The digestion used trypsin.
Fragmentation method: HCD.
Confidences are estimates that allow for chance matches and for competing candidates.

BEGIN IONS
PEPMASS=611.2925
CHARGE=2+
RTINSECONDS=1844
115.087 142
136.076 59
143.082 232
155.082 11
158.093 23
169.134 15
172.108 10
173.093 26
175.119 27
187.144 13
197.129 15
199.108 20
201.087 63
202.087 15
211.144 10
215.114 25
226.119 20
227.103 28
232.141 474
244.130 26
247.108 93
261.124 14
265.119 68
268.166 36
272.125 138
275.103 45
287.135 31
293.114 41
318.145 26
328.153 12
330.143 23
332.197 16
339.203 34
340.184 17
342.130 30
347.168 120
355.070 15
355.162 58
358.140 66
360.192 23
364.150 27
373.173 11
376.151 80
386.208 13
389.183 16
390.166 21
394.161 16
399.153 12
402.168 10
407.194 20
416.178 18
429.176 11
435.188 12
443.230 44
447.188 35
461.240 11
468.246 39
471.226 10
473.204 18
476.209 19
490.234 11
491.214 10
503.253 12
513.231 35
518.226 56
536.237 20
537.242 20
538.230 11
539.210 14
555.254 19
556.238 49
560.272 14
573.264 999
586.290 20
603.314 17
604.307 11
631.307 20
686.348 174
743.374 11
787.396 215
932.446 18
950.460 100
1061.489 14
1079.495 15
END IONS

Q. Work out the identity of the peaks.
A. 175.119 y1 +R; 232.141 y2 +G; 347.168 y3 +D; 476.209 y4 +E; 573.264 y5 +P; 287.135 y5++; 686.348 y6 +I; 787.396 y7 +T; 950.460 y8 +Y; 1079.495 y9 +E; 143.082 b2 +AA; 272.125 b3 +E; 435.188 b4 +Y; 536.237 b5 +T; 158.093 y1-NH3; 215.114 y2-NH3; 330.143 y3-NH3; 555.254 y5-H2O; 556.238 y5-NH3; 932.446 y8-H2O; 1061.489 y9-H2O; 518.226 b5-H2O; 631.307 b6-H2O; 115.087 a2; 244.130 a3; 407.194 a4; 173.093 internal AE-CO; 199.108 internal PE-CO; 201.087 internal AE; 211.144 internal IP; 227.103 internal PE; 247.108 internal YT-H2O; 265.119 internal YT; 275.103 internal EY-H2O; 293.114 internal EY; 342.130 internal PED; 364.150 internal AEY; 376.151 internal EYT-H2O; 394.161 internal EYT; 399.153 internal PEDG; 136.076 Imm-Y

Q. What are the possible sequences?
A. AAEYTIPEDGR
Confidence in the match: almost certain, 99%

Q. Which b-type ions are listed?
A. b2, b3, b4 and b5.

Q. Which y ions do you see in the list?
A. y1, y2, y3, y4, y5, y6, y7, y8 and y9.

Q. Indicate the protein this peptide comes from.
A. Serine/threonine-protein kinase 40 (STK40, Q8N2I9), residues 288 to 298.